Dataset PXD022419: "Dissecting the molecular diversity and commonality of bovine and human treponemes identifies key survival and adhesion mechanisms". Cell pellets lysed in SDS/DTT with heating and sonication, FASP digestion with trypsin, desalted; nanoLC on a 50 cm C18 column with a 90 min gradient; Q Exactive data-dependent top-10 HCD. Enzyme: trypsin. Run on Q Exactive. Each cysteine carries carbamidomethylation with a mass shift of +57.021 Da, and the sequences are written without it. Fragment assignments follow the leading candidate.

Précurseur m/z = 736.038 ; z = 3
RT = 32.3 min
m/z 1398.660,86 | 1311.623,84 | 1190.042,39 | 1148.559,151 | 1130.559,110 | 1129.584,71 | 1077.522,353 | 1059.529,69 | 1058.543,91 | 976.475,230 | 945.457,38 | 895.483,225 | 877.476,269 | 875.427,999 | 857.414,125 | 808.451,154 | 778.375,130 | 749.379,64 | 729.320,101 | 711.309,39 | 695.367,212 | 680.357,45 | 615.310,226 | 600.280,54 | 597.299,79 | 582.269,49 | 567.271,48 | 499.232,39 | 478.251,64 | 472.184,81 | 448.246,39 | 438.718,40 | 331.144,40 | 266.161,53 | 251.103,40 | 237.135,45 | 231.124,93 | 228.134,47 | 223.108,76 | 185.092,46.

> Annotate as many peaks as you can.
223.108 -> int SY-CO, 228.134 -> int VQ, 237.135 -> int HV, 251.103 -> int SY, 266.161 -> b2, 331.144 -> int QMA, 448.246 -> b8^2, 478.251 -> y4, 499.232 -> int TPYH, 597.299 -> y5-H2O, 600.280 -> int PYHTT, 615.310 -> y5, 695.367 -> b6, 729.320 -> int PYHTTE, 778.375 -> y6, 808.451 -> b7, 857.414 -> y15^2, 875.427 -> y7, 877.476 -> b8-H2O, 895.483 -> b8, 976.475 -> y8, 1058.543 -> b9, 1077.522 -> y9, 1129.584 -> b10, 1130.559 -> y10-H2O, 1148.559 -> y10, 1311.623 -> y11, 1398.660 -> y12

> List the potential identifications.
KHVQMAISYATTPYHTTEK (very strong)

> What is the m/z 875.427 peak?
At m/z 875.427: y7, corresponding to the last 7 residues (PYHTTEK), charge 1+.